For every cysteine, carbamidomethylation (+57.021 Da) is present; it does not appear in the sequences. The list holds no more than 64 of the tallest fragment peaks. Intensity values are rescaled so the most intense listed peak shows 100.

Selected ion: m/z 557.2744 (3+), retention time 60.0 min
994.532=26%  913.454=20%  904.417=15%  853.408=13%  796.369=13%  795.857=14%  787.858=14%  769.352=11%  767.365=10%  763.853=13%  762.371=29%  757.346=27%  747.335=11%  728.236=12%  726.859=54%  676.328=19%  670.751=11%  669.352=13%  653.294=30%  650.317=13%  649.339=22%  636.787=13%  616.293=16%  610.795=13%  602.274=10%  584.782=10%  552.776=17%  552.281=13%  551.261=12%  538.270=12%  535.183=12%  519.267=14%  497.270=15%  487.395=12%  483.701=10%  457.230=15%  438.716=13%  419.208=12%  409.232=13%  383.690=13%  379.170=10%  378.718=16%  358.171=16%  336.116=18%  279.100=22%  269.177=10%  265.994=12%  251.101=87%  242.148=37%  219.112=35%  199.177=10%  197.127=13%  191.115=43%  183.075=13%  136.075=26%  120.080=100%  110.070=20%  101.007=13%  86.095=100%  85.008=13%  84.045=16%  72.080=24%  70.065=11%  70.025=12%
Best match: DDRLEQFLDEHPR (fairly confident)
Formula: C71H108N22O25 | Calculated monoisotopic mass: 1668.7856 Da | Mass error: +9.4 ppm | Measured neutral mass: 1668.801 Da | Order taken from the database: D1-Q6, H11-R13
Labelled peaks: 70.065 immonium P, 84.045 immonium E-H2O, 86.095 immonium L/I, 110.070 immonium H, 120.080 immonium F, 383.690 y6++, 409.232 y3, 457.230 y7++, 538.270 y4, 551.261 parent-H2O+++, 653.294 y5, 757.346 b6, 904.417 b7, 913.454 y7

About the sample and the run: The specimen is from Haloferax mediterranei ATCC 33500. Proteins were subjected to digestion with trypsin. Frag. method: CID.